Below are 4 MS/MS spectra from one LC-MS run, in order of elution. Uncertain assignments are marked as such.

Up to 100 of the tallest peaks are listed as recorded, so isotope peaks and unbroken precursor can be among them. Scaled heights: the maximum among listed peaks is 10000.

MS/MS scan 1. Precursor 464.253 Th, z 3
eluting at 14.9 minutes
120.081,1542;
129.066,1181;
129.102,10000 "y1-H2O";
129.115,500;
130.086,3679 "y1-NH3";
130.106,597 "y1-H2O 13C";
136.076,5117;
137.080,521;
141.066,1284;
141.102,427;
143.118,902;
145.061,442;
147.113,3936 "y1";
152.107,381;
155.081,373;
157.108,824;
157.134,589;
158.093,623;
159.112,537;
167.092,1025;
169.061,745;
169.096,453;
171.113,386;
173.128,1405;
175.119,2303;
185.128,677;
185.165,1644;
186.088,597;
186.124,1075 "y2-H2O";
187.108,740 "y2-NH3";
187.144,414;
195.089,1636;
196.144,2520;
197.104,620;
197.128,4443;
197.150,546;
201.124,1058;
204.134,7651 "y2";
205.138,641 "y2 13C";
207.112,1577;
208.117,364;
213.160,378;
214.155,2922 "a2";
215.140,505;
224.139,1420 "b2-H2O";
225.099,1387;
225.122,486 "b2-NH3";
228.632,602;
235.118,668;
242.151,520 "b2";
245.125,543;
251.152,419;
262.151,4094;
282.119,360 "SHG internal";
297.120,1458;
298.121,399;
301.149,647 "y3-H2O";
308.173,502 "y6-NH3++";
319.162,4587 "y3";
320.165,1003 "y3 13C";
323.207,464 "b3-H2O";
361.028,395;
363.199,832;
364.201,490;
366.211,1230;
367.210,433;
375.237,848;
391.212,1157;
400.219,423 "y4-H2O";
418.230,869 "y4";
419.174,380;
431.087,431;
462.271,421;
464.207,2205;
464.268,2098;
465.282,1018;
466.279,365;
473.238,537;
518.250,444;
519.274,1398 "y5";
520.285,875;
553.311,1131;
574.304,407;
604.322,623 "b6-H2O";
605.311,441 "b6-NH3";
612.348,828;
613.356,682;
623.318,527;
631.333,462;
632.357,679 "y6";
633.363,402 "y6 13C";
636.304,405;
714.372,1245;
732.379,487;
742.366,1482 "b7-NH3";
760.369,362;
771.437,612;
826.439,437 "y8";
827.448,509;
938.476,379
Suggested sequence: QLVSHGHITVN[+0.9840]GK (0.99)
Calculated mass: 1389.7365 Da | Intensity explained: 41% | Precursor neutral mass: 1389.737 Da

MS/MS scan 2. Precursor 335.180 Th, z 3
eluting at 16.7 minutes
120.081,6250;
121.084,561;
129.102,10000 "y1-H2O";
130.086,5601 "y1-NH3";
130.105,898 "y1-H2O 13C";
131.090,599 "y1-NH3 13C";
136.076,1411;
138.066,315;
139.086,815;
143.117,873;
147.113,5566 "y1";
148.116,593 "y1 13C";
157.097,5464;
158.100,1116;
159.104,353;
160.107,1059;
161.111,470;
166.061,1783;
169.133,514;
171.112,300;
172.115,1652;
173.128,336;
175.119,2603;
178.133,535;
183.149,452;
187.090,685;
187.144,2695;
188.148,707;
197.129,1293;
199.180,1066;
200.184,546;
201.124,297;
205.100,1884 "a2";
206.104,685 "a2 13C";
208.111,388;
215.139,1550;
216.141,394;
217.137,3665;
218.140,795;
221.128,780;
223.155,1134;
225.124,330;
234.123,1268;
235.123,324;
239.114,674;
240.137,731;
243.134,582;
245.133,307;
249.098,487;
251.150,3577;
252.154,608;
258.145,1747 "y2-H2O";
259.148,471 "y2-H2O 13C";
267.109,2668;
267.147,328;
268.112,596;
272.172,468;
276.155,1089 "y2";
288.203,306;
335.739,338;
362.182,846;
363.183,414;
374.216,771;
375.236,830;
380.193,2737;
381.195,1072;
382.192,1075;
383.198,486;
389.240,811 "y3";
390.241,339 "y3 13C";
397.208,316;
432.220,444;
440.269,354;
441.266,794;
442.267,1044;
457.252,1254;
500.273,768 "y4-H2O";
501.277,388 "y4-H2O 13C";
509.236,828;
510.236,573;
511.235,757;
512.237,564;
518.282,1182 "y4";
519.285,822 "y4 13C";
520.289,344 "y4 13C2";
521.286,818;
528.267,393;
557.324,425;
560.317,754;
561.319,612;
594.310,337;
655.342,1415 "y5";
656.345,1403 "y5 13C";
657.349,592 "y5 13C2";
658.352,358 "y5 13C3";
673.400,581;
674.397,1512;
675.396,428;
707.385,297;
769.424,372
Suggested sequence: TMLHEIEK selected as M+3 (0.99)
Calculated mass: 999.5059 Da | Intensity explained: 32% | Precursor neutral mass: 1002.518 Da (M+3 peak)

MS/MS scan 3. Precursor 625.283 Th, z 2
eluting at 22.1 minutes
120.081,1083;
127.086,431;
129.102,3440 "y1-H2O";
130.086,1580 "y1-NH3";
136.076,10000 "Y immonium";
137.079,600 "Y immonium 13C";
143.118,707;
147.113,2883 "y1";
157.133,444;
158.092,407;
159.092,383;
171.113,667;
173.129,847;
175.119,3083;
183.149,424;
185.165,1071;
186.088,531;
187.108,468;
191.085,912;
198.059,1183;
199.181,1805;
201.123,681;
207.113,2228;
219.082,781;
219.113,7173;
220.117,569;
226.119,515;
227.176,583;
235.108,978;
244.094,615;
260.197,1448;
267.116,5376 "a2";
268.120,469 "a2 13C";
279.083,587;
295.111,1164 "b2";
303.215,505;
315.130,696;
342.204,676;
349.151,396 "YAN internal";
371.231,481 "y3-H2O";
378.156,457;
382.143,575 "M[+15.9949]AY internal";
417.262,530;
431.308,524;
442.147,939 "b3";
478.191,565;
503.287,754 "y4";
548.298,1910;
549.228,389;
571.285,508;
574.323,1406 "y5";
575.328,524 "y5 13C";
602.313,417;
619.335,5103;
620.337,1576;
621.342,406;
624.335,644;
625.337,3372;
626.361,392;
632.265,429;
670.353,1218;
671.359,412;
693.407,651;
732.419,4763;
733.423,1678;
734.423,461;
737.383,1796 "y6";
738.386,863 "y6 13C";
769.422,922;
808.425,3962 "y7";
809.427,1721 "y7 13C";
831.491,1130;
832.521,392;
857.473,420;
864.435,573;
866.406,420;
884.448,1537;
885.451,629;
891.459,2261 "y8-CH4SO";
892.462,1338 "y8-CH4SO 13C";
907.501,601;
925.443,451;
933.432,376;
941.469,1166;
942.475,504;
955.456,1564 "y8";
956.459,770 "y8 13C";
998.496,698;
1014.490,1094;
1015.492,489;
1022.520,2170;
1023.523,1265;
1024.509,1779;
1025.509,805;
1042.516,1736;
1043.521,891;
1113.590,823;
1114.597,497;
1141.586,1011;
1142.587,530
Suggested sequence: YMM[+15.9949]AYANE[+14.0157]VK (0.40) or anything else (0.60)
Precursor neutral mass: 1248.551 Da

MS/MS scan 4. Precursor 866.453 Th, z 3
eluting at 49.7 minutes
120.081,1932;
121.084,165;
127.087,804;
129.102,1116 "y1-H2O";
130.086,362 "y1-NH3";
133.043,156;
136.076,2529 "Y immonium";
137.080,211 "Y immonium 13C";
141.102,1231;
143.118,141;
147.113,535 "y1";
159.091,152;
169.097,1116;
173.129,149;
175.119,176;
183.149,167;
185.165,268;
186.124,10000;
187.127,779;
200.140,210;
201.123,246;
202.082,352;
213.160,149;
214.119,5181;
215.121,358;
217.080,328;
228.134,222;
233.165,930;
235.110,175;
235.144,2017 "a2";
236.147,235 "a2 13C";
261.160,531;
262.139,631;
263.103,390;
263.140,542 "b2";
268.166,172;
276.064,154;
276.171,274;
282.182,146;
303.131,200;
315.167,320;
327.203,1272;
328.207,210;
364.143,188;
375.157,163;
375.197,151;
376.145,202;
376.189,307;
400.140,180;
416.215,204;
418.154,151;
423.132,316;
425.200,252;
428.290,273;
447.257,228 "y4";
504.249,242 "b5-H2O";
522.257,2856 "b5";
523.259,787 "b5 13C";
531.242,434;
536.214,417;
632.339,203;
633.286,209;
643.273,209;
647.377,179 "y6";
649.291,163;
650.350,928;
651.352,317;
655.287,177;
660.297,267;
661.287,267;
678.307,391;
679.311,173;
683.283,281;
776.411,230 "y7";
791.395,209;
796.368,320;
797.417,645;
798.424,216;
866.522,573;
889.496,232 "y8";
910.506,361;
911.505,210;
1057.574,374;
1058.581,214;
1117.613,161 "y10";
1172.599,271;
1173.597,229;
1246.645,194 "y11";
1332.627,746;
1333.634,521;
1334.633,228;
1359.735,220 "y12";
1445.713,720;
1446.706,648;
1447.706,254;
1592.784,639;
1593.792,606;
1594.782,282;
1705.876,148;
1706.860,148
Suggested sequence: YVTGTDLLDMKLEDILESINSVK selected as M+1 (0.90)
Calculated mass: 2595.3353 Da | Intensity explained: 22% | Precursor neutral mass: 2596.337 Da (M+1 peak)

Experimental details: Digestion of the proteins employed trypsin. Instrument: Q Exactive HF (fragmentation by HCD).